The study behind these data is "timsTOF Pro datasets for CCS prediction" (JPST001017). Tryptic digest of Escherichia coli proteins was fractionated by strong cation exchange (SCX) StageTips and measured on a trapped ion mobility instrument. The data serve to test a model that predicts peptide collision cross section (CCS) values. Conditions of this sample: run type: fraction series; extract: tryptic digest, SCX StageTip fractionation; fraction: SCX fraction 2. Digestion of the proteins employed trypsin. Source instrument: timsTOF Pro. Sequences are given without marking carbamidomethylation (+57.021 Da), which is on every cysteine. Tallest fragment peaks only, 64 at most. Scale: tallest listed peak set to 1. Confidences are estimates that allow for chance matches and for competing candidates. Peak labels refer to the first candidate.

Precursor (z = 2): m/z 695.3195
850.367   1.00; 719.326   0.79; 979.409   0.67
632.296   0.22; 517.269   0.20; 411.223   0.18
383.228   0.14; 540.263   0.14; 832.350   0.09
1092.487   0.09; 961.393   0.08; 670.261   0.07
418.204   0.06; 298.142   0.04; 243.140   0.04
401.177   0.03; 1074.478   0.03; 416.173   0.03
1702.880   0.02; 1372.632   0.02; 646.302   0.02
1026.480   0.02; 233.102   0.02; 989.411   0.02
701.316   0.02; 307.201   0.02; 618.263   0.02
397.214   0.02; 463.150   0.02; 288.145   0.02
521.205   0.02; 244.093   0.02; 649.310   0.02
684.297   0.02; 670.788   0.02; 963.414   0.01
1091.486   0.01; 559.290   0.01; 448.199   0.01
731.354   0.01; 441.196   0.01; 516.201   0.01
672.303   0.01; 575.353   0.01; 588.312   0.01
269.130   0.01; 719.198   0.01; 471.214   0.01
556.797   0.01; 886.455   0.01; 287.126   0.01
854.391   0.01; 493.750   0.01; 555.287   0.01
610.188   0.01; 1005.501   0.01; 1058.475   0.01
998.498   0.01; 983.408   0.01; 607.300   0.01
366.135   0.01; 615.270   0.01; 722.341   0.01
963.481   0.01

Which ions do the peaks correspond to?
244.093: NE internal, 298.142: b_3, 383.228: a_4, 401.177: y_3-NH3, 411.223: b_4, 416.173: SDVN internal, 418.204: y_3, 463.150: EMSD internal, 517.269: y_4, 540.263: b_5, 615.270: y_5-NH3, 632.296: y_5, 701.316: y_6-H2O, 719.326: y_6, 832.350: y_7-H2O, 850.367: y_7, 961.393: y_8-H2O, 979.409: y_8, 1074.478: y_9-H2O, 1092.487: y_9

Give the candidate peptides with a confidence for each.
{"(-17.03)-QSVLEMSDVNER": "secure"}